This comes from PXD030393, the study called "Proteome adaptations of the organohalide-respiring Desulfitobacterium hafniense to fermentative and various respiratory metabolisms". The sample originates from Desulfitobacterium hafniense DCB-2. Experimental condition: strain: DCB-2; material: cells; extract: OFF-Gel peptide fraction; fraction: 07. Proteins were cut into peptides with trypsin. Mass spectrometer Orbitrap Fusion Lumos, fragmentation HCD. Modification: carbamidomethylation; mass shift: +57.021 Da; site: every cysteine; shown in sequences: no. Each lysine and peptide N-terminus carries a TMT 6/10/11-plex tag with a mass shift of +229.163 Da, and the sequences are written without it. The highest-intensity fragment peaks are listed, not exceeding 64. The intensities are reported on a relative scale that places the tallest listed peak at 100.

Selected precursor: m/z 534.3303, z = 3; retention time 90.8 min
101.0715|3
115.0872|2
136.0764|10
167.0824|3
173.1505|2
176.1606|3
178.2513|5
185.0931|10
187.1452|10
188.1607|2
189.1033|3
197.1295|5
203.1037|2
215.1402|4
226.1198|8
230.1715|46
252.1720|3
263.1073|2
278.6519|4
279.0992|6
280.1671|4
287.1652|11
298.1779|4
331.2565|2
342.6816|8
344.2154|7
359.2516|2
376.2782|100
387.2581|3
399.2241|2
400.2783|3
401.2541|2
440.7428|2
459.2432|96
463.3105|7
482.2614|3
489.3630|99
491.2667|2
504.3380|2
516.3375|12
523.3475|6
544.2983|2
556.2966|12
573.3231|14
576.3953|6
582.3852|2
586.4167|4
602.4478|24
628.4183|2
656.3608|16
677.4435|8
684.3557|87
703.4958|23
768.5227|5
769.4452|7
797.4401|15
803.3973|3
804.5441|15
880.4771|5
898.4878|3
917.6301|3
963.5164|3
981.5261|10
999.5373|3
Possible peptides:
  NDPQLTTILK	99%
Modifications: only the fixed ones
Monoisotopic mass: 1599.9602 Da
Error: +5.6 ppm
Backbone bonds with an ion: 9 of 9
Taxon: Desulfitobacterium hafniense
Measured neutral mass: 1599.969 Da
Marked peaks:
mz,ion
101.0715,imm(Q)
185.0931,internal TT-H2O
187.1452,internal LT-CO
197.1295,internal LT-H2O
203.1037,internal TT
215.1402,internal LT
226.1198,internal PQ
230.1715,whole tag
344.2154,b1
359.2516,y1-NH3
376.2782,y1
459.2432,b2
489.3630,y2
523.3475,y7^2
556.2966,b3
602.4478,y3
656.3608,a4
684.3557,b4
703.4958,y4
769.4452,a5
797.4401,b5
804.5441,y5
880.4771,b6-H2O
898.4878,b6
917.6301,y6
981.5261,b7-H2O
999.5373,b7